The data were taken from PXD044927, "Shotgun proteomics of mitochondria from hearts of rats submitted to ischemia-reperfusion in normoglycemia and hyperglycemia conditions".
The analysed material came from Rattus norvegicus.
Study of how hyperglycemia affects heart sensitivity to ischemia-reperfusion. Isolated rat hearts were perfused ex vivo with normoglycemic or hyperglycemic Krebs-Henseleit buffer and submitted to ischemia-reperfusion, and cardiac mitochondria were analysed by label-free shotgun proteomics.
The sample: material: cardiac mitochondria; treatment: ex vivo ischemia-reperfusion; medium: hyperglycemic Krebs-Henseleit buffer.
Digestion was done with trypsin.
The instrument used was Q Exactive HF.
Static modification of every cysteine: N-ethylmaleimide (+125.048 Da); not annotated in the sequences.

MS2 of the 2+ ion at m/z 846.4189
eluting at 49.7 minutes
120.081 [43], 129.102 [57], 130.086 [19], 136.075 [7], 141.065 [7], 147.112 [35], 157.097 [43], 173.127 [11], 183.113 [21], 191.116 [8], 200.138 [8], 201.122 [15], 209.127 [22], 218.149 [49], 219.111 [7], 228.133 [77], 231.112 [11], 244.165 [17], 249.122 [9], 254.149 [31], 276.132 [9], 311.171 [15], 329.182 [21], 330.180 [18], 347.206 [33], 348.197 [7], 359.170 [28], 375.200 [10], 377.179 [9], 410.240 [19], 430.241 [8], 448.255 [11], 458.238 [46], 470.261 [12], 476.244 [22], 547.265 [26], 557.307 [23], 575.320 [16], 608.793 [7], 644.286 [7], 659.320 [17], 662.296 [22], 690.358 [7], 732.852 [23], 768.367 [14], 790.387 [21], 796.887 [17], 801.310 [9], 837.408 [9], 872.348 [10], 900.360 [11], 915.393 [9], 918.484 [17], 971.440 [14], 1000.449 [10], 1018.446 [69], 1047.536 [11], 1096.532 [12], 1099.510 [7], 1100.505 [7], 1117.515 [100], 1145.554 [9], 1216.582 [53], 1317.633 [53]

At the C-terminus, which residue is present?
K, that is, lysine.

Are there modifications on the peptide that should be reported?
Nope.

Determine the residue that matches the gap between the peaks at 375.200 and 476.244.
The peaks are 101.044 apart, matching threonine (T) with residue mass 101.048.

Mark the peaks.
mz,ion
147.11,y1
218.15,y2
547.27,y5
662.30,y6
790.39,y7
1018.45,y8
1117.52,y9
608.79,y10++
1317.63,y11
659.32,y11++
732.85,y12++
768.37,y13++
796.89,y14++
157.10,b2
228.13,b3
375.20,b4
476.24,b5
575.32,b6
1145.55,b10
1216.58,b11
130.09,y1-NH3
201.12,y2-NH3
329.18,y3-H2O
644.29,y6-H2O
1000.45,y8-H2O
1099.51,y9-H2O
1100.51,y9-NH3
458.24,b5-H2O
557.31,b6-H2O
129.10,a2
200.14,a3
347.21,a4
448.26,a5
837.41,parent-H2O++
191.12,int AF-CO
219.11,int AF
231.11,int FT-H2O
249.12,int FT
276.13,int GAF
377.18,int GAFT
120.08,imm(F)

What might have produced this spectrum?
VGAFTVVCKDAEEAK
Assignment confidence: 99%